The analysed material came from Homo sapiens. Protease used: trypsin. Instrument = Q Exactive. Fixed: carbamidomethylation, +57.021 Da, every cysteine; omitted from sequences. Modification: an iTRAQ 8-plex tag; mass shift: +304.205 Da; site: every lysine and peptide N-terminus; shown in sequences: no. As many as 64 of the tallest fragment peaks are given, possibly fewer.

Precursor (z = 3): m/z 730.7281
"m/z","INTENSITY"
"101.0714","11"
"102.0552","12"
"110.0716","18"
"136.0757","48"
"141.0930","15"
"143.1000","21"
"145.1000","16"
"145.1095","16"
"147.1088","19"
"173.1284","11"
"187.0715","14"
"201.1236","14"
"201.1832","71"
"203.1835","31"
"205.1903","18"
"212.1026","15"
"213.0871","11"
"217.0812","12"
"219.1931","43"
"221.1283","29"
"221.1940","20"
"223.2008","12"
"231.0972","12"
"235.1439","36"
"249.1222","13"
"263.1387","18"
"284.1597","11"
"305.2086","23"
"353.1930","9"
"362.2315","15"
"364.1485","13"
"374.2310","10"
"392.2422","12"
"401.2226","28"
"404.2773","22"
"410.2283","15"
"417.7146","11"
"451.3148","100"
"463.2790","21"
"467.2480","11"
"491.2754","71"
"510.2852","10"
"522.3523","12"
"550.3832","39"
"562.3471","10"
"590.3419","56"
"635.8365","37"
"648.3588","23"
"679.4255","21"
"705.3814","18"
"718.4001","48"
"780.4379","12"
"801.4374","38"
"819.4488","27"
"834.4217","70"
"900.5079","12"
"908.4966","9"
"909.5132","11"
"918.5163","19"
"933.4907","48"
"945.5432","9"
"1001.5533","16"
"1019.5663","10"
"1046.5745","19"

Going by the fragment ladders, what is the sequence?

Taking the precursor at m/z 730.7281 with its charge of 3+, we get a neutral mass of 2189.162 Da.

y-ion ladder, read starting at the C-terminus, from H2O plus a proton (19.018):
y1 451.3148: +432.2970 = K(+304.21)
y2 550.3832: +99.0684 = V
y3 679.4255: +129.0423 = E
y5 909.5132: +230.0877 = maybe E + T; order not shown
MH+ - last y ion: 1280.66 = residues left unassigned

In the b series, reading runs from the N-terminus and begins at a proton (1.007):
b1 362.2315: +361.2242 = G with the terminal +304.21
b2 491.2754: +129.0439 = E
b3 590.3419: +99.0665 = V
b4 718.4001: +128.0582 = Q
b5 819.4488: +101.0487 = T
b6 918.5163: +99.0675 = V
b7 1019.5663: +101.0500 = T

Between the cleavages of b 1019.5663 and y 909.5132, by the precursor mass: 262.10 = maybe D + F, or M + M; order not shown

Together the steps give GEVQTVT{262.10}{230.0877}EVK, with each open stretch written as its mass.

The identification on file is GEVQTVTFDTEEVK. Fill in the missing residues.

262.10 = FD (calculated 262.095)
230.0877 = TE (calculated 230.090)
The whole peptide comes to 2189.168 Da, against 2189.162 measured.

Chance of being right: 99%
Peak labels: {"451.31": "y1", "550.38": "y2", "679.43": "y3", "909.51": "y5", "362.23": "b1", "491.28": "b2", "590.34": "b3", "718.40": "b4", "819.45": "b5", "918.52": "b6", "1019.57": "b7", "801.44": "b5-H2O", "900.51": "b6-H2O", "1001.55": "b7-H2O", "463.28": "a2", "562.35": "a3", "364.15": "internal TFD", "101.07": "Q immonium", "102.06": "E immonium", "305.21": "cleaved tag"}